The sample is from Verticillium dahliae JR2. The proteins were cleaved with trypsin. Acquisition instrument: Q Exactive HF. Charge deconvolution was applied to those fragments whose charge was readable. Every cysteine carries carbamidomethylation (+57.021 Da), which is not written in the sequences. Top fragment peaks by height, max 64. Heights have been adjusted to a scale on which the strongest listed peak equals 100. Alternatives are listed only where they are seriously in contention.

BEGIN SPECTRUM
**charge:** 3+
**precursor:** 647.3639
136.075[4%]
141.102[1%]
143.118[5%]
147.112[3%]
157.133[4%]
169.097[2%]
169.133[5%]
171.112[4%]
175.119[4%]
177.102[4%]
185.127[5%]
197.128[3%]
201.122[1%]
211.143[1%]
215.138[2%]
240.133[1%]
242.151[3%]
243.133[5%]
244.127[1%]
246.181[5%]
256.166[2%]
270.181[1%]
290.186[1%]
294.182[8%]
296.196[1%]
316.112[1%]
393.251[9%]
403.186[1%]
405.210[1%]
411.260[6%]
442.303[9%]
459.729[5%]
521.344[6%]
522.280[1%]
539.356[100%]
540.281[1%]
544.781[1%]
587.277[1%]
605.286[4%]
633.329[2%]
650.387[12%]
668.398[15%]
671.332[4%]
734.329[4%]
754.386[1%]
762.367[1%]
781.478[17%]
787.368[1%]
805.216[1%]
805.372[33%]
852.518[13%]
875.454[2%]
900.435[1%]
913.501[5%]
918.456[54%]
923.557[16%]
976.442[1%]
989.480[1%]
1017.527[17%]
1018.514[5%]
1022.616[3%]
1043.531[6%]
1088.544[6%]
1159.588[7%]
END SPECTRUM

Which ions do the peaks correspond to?
y(1) at 147.112, y(2) at 246.181, y(4) at 442.303, y(5) at 539.356, y(5)^2 at 270.181, y(6) at 668.398, y(7) at 781.478, y(8) at 852.518, y(9) at 923.557, y(10) at 1022.616, b(2) at 244.127, b(5) at 605.286, b(6) at 734.329, b(7) at 805.372, b(7)^2 at 403.186, b(8) at 918.456, b(8)^2 at 459.729, b(9) at 1017.527, b(10) at 1088.544, b(10)^2 at 544.781, b(11) at 1159.588, y(6)-18 at 650.387, b(5)-18 at 587.277, b(7)-18 at 787.368, b(8)-18 at 900.435, VA-28 internal at 143.118, AI-28 internal at 157.133, PV-28 internal at 169.133, VA internal at 171.112, AI internal at 185.127, PV internal at 197.128, LE-28 internal at 215.138, VAA internal at 242.151, LE internal at 243.133, AAL internal at 256.166, PPV internal at 294.182, PVV internal at 296.196, DEA internal at 316.112, PPVV internal at 393.251

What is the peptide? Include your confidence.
{"KDVFDEAIVAALEPPVVK": "99%"}

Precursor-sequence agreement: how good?
The calculated value is m/z 647.3628, and the resulting error is +1.7 ppm.

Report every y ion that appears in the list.
y1, y2, y4, y5, y6, y7, y8, y9 and y10.